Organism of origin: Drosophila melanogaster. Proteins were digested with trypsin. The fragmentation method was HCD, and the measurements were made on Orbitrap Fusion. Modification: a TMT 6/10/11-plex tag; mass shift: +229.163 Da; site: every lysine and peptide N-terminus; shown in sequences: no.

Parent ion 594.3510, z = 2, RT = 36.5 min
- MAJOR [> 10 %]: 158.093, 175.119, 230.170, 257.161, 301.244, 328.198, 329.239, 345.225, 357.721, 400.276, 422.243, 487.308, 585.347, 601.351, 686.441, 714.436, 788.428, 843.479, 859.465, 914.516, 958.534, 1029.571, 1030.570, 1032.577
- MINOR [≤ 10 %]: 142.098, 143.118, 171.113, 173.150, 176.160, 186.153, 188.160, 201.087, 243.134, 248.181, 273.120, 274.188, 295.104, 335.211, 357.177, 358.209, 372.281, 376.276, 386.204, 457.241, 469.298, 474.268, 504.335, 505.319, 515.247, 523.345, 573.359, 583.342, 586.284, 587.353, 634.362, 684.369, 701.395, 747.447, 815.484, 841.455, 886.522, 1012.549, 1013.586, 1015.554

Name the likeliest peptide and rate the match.
VASNIEAVR (99%)

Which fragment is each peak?
601.351 → b4
230.170 → cleaved tag
175.119 → y1
859.465 → y8
843.479 → b6
345.225 → y3
714.436 → b5
914.516 → b7
329.239 → b1
301.244 → a1
400.276 → b2
788.428 → y7
257.161 → y2-NH3
487.308 → b3
158.093 → y1-NH3
686.441 → a5
328.198 → y3-NH3
585.347 → p-H2O++
815.484 → a6
701.395 → y6
587.353 → y5
684.369 → y6-NH3
274.188 → y2
474.268 → y4
171.113 → AV internal
573.359 → a4
143.118 → AV-CO internal
1013.586 → b8
886.522 → a7
583.342 → b4-H2O
273.120 → ASN internal
386.204 → y7-NH3++
372.281 → a2
457.241 → y4-NH3
243.134 → IE internal
841.455 → y8-H2O
201.087 → EA internal
469.298 → b3-H2O
357.177 → NIE internal

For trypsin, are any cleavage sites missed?
None present.

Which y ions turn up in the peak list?
y1, y2, y3, y4, y5, y6, y7 and y8.